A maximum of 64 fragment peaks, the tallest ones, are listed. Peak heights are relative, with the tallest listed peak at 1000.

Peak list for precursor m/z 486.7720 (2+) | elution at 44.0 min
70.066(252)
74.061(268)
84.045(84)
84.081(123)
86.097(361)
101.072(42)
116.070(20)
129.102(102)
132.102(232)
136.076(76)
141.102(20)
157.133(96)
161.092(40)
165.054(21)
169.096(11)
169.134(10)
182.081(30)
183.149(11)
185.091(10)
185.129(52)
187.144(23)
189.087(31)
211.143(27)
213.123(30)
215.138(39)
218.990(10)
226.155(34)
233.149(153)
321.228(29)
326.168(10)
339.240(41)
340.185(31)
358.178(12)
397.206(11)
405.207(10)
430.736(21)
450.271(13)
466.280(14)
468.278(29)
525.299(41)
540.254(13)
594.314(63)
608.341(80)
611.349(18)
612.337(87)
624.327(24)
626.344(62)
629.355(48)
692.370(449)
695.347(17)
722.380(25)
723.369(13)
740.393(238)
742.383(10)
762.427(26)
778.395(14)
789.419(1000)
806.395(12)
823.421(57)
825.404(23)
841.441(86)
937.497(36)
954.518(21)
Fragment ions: 132.102: y1; 233.149: y2; 226.155: b2; 339.240: b3; 468.278: b4; 525.299: b5; 612.337: b6; 740.393: b7; 841.441: b8; 215.138: y2-H2O; 321.228: b3-H2O; 450.271: b4-H2O; 722.380: b7-H2O; 723.369: b7-NH3; 823.421: b8-H2O; 340.185: internal PLE; 397.206: internal PLEG; 70.066: immonium P; 74.061: immonium T; 84.045: immonium E-H2O; 84.081: immonium K-NH3; 86.097: immonium L/I; 101.072: immonium Q
Ranked matches:
#1 KPLEGSQTL: 99%
PTMs: none
Molecular formula: C42H73N11O15
Calculated mass: 971.5288 Da
Explained intensity: 47%
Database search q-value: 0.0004
Protein: Trafficking kinesin-binding protein 2 (TRAK2, O60296)
Position in protein: 562-570
Measured neutral mass: 971.529 Da
Order not fixed by the main ion series: K1-P2

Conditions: Organism of origin: Homo sapiens. Sample conditions: extract: MHC class I immunoprecipitated peptides. Enzyme field: none; sample not digested. Instrument used: orbitrap.